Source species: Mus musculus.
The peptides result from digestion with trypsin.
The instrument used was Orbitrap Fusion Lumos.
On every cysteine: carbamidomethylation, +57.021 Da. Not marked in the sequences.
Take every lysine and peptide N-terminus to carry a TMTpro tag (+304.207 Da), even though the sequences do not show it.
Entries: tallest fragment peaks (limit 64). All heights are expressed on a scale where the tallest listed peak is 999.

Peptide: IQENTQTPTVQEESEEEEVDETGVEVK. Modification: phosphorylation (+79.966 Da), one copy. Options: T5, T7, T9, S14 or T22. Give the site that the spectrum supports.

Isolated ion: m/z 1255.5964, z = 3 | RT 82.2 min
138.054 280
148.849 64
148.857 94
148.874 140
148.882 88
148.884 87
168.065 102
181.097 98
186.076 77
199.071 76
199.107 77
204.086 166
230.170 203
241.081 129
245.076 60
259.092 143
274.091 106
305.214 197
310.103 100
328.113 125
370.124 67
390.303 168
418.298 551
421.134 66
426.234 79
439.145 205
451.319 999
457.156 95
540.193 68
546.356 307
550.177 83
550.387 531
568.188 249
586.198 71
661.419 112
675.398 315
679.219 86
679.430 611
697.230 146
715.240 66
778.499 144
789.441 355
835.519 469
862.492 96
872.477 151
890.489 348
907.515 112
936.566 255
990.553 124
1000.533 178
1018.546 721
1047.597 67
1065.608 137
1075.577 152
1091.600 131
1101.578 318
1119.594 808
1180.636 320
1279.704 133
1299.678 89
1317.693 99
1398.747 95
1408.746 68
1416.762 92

On the basis of b(9) at 1317.693 and b(10) at 1416.762, the site that fits is S14, not T9. There is a fit between b(7) at 1119.594, b(9) at 1317.693 and b(10) at 1416.762 and S14, and none between b(7) at 1119.594, b(9) at 1317.693 and b(10) at 1416.762 and T7. Fits S14, not T22: y(6) at 936.566, y(7) at 1065.608 and y(8) at 1180.636. It is on S14, making the peptide IQENTQTPTVQEES[+79.9663]EEEEVDETGVEVK.

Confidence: high, 98%
Matched peaks: {"181.097": "int TP-H2O", "199.107": "int TP", "241.081": "int EE-H2O", "245.076": "int DE", "259.092": "int EE", "305.214": "whole tag", "390.303": "a(1)", "418.298": "b(1)", "426.234": "int PTVQ", "451.319": "y(1)", "546.356": "b(2)", "550.387": "y(2)", "661.419": "y(3)-H2O", "675.398": "b(3)", "679.430": "y(3)", "778.499": "y(4)", "789.441": "b(4)", "835.519": "y(5)", "862.492": "a(5)", "872.477": "b(5)-H2O", "890.489": "b(5)", "936.566": "y(6)", "990.553": "a(6)", "1000.533": "b(6)-H2O", "1018.546": "b(6)", "1047.597": "y(7)-H2O", "1065.608": "y(7)", "1091.600": "a(7)", "1101.578": "b(7)-H2O", "1119.594": "b(7)", "1180.636": "y(8)", "1279.704": "y(9)", "1299.678": "b(9)-H2O", "1317.693": "b(9)", "1398.747": "b(10)-H2O", "1408.746": "y(10)", "1416.762": "b(10)"}